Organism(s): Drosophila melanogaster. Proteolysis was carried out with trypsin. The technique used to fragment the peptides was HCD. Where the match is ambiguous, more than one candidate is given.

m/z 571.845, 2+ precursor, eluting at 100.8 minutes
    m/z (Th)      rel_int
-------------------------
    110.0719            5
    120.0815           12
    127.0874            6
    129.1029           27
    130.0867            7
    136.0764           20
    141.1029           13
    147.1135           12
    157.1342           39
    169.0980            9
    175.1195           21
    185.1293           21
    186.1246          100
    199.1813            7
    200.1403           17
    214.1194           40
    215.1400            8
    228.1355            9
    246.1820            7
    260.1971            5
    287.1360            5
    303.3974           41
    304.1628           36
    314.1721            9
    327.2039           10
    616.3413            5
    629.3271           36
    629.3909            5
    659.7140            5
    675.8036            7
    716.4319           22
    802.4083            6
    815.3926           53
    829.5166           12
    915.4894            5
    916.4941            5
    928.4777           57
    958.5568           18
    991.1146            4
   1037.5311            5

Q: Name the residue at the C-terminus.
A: Residue: lysine (K).

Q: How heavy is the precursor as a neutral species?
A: In daltons, 1141.675, from (m/z − 1.00728) × 2.

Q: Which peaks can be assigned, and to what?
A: 147.1135 -> y(1) +K; 246.1820 -> y(2) +V; 716.4319 -> y(7); 829.5166 -> y(8) +L; 958.5568 -> y(9) +E; 185.1293 -> b(2) +AI; 314.1721 -> b(3) +E; 129.1029 -> y(1)-H2O; 130.0867 -> y(1)-NH3; 157.1342 -> a(2); 287.1360 -> SAQ internal

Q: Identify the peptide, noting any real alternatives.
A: AIELSAQLAVK [very strong, 99%]

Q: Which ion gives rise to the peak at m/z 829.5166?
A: m/z 829.5166 is labelled y(8), which refers to the last 8 residues (LSAQLAVK), charge 1+.

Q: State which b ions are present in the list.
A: b2 and b3.

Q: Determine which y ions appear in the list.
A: y1, y2, y7, y8 and y9.